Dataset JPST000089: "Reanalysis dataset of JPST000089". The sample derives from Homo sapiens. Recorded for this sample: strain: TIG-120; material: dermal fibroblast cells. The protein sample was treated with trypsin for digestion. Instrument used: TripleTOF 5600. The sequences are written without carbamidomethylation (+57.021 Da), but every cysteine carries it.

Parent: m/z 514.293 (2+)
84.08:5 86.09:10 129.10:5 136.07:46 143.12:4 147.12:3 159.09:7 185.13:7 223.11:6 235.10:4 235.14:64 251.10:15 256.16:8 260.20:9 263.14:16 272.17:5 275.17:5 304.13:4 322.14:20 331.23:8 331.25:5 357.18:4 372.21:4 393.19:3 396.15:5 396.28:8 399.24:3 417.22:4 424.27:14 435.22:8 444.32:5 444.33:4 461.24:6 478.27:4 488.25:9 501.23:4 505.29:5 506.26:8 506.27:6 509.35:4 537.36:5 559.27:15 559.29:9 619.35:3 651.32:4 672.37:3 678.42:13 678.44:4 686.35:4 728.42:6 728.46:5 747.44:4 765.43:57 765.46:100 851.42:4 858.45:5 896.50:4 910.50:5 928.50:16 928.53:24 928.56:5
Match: VYSYALALK - 0.99
Modifications: none | Chemical formula: C50H78N10O13 | Bond coverage: 7 of 8 | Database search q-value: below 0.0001 | Precursor neutral mass: 1026.571 Da | Order not shown by the fragments: Y4-A5
Marked peaks:
Imm-K-NH3: 84.08
Imm-L/I: 86.09
y1-H2O: 129.10
Imm-Y: 136.07
y1: 147.12
internal AL: 185.13
internal YS-CO: 223.11
a2: 235.14
internal YS: 251.10
y2: 260.20
b2: 263.14
internal SYA-H2O: 304.13
internal SYA: 322.14
y3: 331.23
y4: 444.32
precursor-H2O++: 505.29
y6: 678.42
y7-H2O: 747.44
y7: 765.46
y8-H2O: 910.50
y8: 928.50